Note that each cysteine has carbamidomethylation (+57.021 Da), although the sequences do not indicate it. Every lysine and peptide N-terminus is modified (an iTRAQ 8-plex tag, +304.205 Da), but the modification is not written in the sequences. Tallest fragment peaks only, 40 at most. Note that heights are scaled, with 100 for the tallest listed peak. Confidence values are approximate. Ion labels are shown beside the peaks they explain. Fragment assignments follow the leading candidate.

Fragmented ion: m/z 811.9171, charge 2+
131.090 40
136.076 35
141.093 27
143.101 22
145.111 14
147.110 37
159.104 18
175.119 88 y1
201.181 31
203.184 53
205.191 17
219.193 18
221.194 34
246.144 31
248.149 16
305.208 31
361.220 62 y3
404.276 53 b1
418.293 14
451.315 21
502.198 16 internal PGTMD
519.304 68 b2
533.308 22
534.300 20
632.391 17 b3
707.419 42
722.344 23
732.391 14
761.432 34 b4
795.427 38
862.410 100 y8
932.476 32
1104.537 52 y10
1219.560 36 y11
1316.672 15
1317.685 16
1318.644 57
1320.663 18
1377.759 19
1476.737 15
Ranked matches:
#1 VDLEPGTMDSVR (99%)
Modified residues: only the fixed ones; Chemical formula: C61[13C]7H115N18[15N]O24S; Neutral mass: 1621.820 Da; Cleavage: one end was not made by the enzyme

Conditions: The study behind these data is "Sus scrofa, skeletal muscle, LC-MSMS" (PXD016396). The sample originates from Sus scrofa domesticus. Recorded for this sample: run type: fraction series; strain: Duroc x Landrace x Large White crossbred; material: longissimus dorsi skeletal muscle; multiplexed diets: control (1.31% lysine), lysine deficiency (0.83% lysine), lysine rescue, pooled reference; fraction: 8. Proteolytic enzyme: trypsin. The measurements used Orbitrap Fusion as the mass spectrometer and HCD for fragmentation.